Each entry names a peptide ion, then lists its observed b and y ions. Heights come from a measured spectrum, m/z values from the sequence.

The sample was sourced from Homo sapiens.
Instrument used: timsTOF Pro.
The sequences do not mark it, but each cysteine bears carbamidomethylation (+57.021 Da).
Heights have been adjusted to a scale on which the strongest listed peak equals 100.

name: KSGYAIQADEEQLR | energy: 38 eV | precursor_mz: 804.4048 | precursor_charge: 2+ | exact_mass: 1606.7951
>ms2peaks
273.156   75 = b3+
288.203   61 = y2+
416.262   45 = y3+
436.219   19 = b4+
507.256   100 = b5+
545.304   42 = y4+
620.340   32 = b6+
674.347   51 = y5+
748.399   61 = b7+
789.374   17 = y6+
860.411   46 = y7+
934.463   40 = b9+
988.469   33 = y8+
1063.505   9 = b10+
1101.553   43 = y9+
1172.591   39 = y10+

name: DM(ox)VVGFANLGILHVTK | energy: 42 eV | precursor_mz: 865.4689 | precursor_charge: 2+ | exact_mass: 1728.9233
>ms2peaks
248.160   57 = y2+
263.070   48 = b2+
347.229   42 = y3+
362.138   100 = b3+
461.206   28 = b4+
484.288   52 = y4+
518.228   31 = b5+
597.372   33 = y5+
665.296   58 = b6+
710.456   6 = y6+
736.333   26 = b7+
767.477   25 = y7+
850.376   7 = b8+
880.561   29 = y8+
994.604   15 = y9+
1065.641   27 = y10+
1212.710   32 = y11+
1269.731   28 = y12+
1368.800   28 = y13+

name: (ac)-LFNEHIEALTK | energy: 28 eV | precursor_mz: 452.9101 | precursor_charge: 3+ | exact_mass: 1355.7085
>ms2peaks
248.160   64 = y2+
303.170   72 = b2+
342.161   100 = b5++
361.245   53 = y3+
406.237   86 = y7++
417.213   86 = b3+
432.282   31 = y4+
470.759   91 = y8++
498.743   71 = b8++
527.780   73 = y9++
546.256   28 = b4+
555.285   59 = b9++
561.324   49 = y5+
601.314   60 = y10++
674.408   44 = y6+
683.315   44 = b5+
796.399   56 = b6+
811.467   13 = y7+
996.479   67 = b8+
1054.553   22 = y9+

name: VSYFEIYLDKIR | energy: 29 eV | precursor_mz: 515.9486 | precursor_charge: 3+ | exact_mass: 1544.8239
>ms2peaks
288.203   39 = y2+
404.240   81 = y6++
416.298   42 = y3+
525.303   68 = y8++
531.325   40 = y4+
598.837   45 = y9++
644.409   20 = y5+
686.363   38 = b11++
723.885   40 = y11++
807.472   100 = y6+
920.556   46 = y7+
1049.599   52 = y8+
1196.667   38 = y9+

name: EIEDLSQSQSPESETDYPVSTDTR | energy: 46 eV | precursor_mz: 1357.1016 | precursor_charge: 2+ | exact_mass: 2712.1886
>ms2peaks
391.194   39 = y3+
492.241   72 = y4+
579.273   48 = y5+
600.288   18 = b5+
687.320   41 = b6+
775.394   100 = y7+
815.378   29 = b7+
902.410   10 = b8+
938.458   16 = y8+
1030.469   27 = b9+
1053.485   41 = y9+
1117.501   19 = b10+
1370.607   29 = y12+
1596.702   27 = y14+
1683.734   15 = y15+

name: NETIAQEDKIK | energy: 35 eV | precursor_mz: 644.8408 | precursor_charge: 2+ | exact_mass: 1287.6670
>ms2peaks
244.093   46 = b2+
260.197   25 = y2+
345.140   30 = b3+
388.292   37 = y3+
458.225   35 = b4+
503.319   55 = y4+
529.262   50 = b5+
632.361   84 = y5+
760.420   70 = y6+
786.363   36 = b7+
831.457   100 = y7+
944.541   34 = y8+
1029.485   16 = b9+
1045.589   14 = y9+

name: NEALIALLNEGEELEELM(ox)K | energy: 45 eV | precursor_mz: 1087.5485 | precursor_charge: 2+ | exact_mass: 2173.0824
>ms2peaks
244.093   43 = b2+
294.148   20 = y2+
315.130   75 = b3+
407.232   30 = y3+
428.214   62 = b4+
536.275   36 = y4+
541.298   48 = b5+
612.335   100 = b6+
665.317   33 = y5+
725.419   48 = b7+
778.401   10 = y6+
838.503   18 = b8+
907.444   21 = y7+
952.546   31 = b9+
1036.487   5 = y8+
1081.589   10 = b10+
1093.508   19 = y9+
1138.610   6 = b11+
1222.551   33 = y10+
1267.653   14 = b12+
1336.594   18 = y11+
1396.695   5 = b13+
1449.678   37 = y12+
1562.762   34 = y13+
1633.799   25 = y14+

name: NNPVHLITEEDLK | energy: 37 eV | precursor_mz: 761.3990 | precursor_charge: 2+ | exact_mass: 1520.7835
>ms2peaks
260.197   46 = y2+
326.146   43 = b3+
375.224   53 = y3+
425.214   64 = b4+
504.266   48 = y4+
562.273   100 = b5+
633.309   48 = y5+
675.357   36 = b6+
734.357   73 = y6+
788.441   49 = b7+
847.441   24 = y7+
889.489   9 = b8+
960.525   32 = y8+
1018.532   30 = b9+
1097.584   27 = y9+
1147.574   34 = b10+
1196.652   17 = y10+
1262.601   34 = b11+
1293.705   9 = y11+

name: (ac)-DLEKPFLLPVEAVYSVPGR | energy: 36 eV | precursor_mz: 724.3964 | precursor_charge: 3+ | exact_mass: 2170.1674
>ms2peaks
271.129   4 = b2+
329.193   22 = y3+
339.682   16 = y6++
400.171   8 = b3+
428.262   38 = y4+
443.239   26 = b7++
489.256   10 = y9++
499.781   14 = b8++
515.294   100 = y5+
528.266   7 = b4+
548.308   35 = b9++
587.317   27 = y11++
597.842   9 = b10++
643.859   18 = y12++
662.363   16 = b11++
678.357   77 = y6+
697.882   16 = b12++
700.401   5 = y13++
747.416   14 = b13++
772.388   7 = b6+
777.425   32 = y7+
822.461   10 = y15++
848.462   11 = y8+
885.472   13 = b7+
886.509   2 = y16++
977.505   9 = y9+
998.556   26 = b8+
1007.572   2 = y18++
1076.573   2 = y10+
1173.626   18 = y11+
1194.677   4 = b10+
1323.719   2 = b11+
1394.757   8 = b12+
1493.825   13 = b13+